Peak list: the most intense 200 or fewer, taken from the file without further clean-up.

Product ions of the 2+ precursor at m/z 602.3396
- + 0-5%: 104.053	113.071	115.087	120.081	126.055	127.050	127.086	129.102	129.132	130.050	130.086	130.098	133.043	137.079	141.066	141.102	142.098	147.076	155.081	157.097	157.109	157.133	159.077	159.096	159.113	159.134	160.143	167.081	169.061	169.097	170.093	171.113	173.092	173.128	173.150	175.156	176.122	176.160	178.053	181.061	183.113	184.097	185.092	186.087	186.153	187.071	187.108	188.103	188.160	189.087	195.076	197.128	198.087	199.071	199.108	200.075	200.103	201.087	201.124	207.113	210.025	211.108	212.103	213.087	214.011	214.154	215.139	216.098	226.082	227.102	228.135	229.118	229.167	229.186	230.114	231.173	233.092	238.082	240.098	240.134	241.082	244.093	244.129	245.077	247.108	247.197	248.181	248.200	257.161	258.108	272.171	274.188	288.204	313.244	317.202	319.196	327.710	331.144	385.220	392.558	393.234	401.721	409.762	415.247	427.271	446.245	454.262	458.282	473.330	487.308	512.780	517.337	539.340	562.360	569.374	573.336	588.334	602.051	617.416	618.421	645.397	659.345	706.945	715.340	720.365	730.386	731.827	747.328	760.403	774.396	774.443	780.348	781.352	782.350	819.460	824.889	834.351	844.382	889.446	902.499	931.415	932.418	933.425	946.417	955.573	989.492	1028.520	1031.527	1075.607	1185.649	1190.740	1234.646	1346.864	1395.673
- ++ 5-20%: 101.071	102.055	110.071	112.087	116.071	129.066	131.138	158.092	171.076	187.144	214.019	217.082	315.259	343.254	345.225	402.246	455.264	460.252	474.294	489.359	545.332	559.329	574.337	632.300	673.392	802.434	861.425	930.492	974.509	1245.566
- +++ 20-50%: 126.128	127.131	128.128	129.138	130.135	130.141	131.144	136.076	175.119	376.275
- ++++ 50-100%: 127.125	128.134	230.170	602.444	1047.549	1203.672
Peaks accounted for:
- 175.12: y1
- 274.19: y2
- 402.25: y3
- 659.35: y5
- 730.39: y6
- 861.43: y7
- 343.25: b1
- 474.29: b2
- 545.33: b3
- 673.39: b4
- 802.43: b5
- 930.49: b6
- 157.11: y1-H2O
- 158.09: y1-NH3
- 257.16: y2-NH3
- 385.22: y3-NH3
- 315.26: a1
- 517.34: a3
- 645.40: a4
- 774.44: a5
- 902.50: a6
- 1203.67: precursor
- 331.14: int MAQ
- 101.07: imm. Q
- 102.06: imm. E
- 104.05: imm. M
- 112.09: imm. R-NH3
- 230.17: whole tag
- 126.13: reporter
- 127.13: reporter
- 127.13: reporter
- 128.13: reporter
- 128.13: reporter
- 129.13: reporter
- 129.14: reporter
- 130.14: reporter
- 130.14: reporter
- 131.14: reporter
- 131.14: reporter
- 159.10: y1-NH3 13C
- 176.12: y1 13C
- 231.17: whole tag 13C
Match: [TMT6plex]-LMAQEQVR, 99%
Chemical formula: C48[13C]4H91N14[15N]O15S | Precursor mass error: +0.2 ppm | Intensity explained: 56% | Bond coverage: 7 of 7 | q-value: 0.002 | Observed mass: 1202.665 Da | Residues the ladder does not order: none

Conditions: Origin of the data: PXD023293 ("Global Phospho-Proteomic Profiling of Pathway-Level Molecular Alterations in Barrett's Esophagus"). The sample is from Homo sapiens. Sample details: material: esophageal biopsy; multiplexed: Barrett's esophagus, paired adjacent normal and non-Barrett's control biopsies. Digested with trypsin. Spectra were acquired on Q Exactive HF-X. Processing: isotope clusters collapsed and converted to charge 1; other peaks left as measured.